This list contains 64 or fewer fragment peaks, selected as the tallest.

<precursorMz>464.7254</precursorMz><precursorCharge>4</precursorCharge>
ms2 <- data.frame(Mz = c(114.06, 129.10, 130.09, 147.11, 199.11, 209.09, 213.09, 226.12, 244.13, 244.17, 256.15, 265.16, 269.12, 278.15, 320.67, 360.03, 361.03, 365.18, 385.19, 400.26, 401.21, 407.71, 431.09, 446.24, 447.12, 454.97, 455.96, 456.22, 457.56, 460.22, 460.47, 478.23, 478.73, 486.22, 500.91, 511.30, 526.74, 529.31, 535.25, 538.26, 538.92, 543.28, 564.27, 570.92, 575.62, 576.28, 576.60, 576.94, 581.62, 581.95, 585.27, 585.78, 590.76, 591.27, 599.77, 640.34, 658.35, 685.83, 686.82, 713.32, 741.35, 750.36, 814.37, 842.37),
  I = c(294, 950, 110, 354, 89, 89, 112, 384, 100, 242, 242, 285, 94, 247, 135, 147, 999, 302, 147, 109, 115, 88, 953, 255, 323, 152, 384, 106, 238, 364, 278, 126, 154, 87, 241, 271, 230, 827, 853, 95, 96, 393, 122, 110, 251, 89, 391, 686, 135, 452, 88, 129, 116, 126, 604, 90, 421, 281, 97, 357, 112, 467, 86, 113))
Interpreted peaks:
* 147.11 = y1+
* 244.17 = y2+
* 400.26 = y3+
* 529.31 = y4+
* 265.16 = y4++
* 658.35 = y5+
* 564.27 = y9++
* 685.83 = y11++
* 457.56 = y11+++
* 750.36 = y12++
* 543.28 = y13+++
* 407.71 = y13++++
* 581.62 = y14+++
* 114.06 = b1+
* 486.22 = b4+
* 365.18 = b6++
* 478.23 = b8++
* 535.25 = b9++
* 599.77 = b10++
* 538.26 = b13+++
* 129.10 = y1-H2O+
* 130.09 = y1-NH3+
* 511.30 = y4-H2O+
* 256.15 = y4-H2O++
* 640.34 = y5-H2O+
* 320.67 = y5-H2O++
* 385.19 = y6-H2O++
* 741.35 = y12-H2O++
* 526.74 = b9-NH3++
* 590.76 = b10-H2O++
* 591.27 = b10-NH3++
* 460.22 = p-H2O++++
* 460.47 = p-NH3++++
* 244.13 = int(DK)
Best candidate: [+42.0106]-ADKESRPENEEERPK (prob. 0.99)
Monoisotopic mass: 1854.8708 Da | Protein: Protein XRP2 (RP2, O75695) | Species: Homo sapiens | Neutral mass: 1854.872 Da | Order taken from the database: S5-R6, P7-E8

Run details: Taxonomy: Homo sapiens. Digestion protease: trypsin. Fragmentation was done with HCD.